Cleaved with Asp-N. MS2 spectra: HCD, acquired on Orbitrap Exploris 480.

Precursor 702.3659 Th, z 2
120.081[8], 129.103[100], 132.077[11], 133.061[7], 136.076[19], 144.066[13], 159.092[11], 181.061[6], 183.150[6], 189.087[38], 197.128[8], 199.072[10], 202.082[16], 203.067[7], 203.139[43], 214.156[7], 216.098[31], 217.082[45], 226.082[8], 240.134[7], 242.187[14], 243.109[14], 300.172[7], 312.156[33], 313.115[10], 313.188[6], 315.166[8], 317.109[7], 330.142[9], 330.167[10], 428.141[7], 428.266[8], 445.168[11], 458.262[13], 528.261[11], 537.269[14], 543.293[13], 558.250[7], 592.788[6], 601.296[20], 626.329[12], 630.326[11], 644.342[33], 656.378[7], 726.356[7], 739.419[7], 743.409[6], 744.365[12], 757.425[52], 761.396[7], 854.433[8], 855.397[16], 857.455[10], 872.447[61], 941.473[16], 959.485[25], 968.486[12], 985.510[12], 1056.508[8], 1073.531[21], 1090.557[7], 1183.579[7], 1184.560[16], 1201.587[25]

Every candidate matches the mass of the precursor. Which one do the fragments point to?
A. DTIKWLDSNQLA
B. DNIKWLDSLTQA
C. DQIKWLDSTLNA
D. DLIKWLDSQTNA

A fits best. b and y ions that find a matching peak: 12 for A, 1 for B, 0 for C and 1 for D.

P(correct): 0.99
Annotated peaks: 203.139: y2; 217.082: b2; 330.167: b3; 458.262: b4; 644.342: b5; 757.425: b6; 872.447: b7; 959.485: b8; 1073.531: b9; 537.269: b9^2; 1201.587: b10; 601.296: b10^2; 313.188: y3-H2O; 199.072: b2-H2O; 312.156: b3-H2O; 626.329: b5-H2O; 739.419: b6-H2O; 941.473: b8-H2O; 1056.508: b9-NH3; 528.261: b9-H2O^2; 1183.579: b10-H2O; 1184.560: b10-NH3; 592.788: b10-NH3^2; 189.087: a2; 202.082: internal SN; 203.067: internal DS; 242.187: internal IK; 243.109: internal NQ; 300.172: internal WL; 317.109: internal DSN; 330.142: internal SNQ; 428.266: internal IKW; 445.168: internal DSNQ; 543.293: internal KWLD; 159.092: imm(W)